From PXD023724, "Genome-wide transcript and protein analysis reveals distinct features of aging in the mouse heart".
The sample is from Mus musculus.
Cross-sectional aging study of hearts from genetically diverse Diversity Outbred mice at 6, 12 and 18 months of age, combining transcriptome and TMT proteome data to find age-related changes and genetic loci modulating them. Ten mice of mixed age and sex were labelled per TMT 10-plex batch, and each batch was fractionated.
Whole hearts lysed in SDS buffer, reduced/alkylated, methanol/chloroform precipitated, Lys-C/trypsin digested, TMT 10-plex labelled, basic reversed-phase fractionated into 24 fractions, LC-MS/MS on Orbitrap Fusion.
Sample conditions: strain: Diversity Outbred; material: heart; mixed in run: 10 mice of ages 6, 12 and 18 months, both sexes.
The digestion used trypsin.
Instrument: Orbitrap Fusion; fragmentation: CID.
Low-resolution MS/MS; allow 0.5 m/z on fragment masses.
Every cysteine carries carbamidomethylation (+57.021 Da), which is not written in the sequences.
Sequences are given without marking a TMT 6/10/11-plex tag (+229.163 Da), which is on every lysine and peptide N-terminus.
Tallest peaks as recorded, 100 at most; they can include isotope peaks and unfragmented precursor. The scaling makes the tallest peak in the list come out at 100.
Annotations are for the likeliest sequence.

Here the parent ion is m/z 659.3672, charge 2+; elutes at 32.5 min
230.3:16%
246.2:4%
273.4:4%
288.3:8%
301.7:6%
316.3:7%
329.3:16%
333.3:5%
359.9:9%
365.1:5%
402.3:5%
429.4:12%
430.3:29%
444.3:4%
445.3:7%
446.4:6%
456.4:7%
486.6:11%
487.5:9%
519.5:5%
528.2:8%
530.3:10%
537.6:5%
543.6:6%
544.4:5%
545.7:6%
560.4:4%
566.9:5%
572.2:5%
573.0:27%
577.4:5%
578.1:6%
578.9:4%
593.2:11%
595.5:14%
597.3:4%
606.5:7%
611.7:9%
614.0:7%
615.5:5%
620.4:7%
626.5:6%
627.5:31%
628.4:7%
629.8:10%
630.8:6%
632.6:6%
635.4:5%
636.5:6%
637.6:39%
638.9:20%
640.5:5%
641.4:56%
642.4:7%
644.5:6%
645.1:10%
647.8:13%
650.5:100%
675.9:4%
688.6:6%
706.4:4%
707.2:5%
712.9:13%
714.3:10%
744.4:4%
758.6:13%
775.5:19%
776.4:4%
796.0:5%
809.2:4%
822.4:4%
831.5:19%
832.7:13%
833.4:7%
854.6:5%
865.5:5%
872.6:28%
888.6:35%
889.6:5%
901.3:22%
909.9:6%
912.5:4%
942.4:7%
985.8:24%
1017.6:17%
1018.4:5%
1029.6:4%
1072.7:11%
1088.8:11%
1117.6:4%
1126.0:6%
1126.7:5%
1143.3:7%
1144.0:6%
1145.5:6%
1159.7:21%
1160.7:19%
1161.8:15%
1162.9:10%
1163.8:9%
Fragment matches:
precursor-H2O^2+ 650.5
y8 888.6
b2 430.3
b6 872.6
b7 985.8
y7 775.5
y9 1017.6
b5 758.6
y4-NH3 429.4
b8 1072.7
y3-NH3 316.3
y4 446.4
y8 iso1 889.6
b9-NH3 1126.7
a2 402.3
y3 333.3
b6-H2O 854.6
y2 246.2
y5 560.4
y7 iso1 776.4
Sequence: AELSQNISAR
Assignment confidence: 99%
Modifications: only the fixed ones
Molecular formula: C52[13C]4H97N16[15N]O19
Calculated mass: 1316.7251 Da
Precursor error: -4.0 ppm
Intensity explained: 31%
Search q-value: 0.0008
Protein: WD repeat-containing protein 11 (Wdr11, Q8K1X1)
Residues: 666-675
Organism: Mus musculus
Neutral mass: 1316.720 Da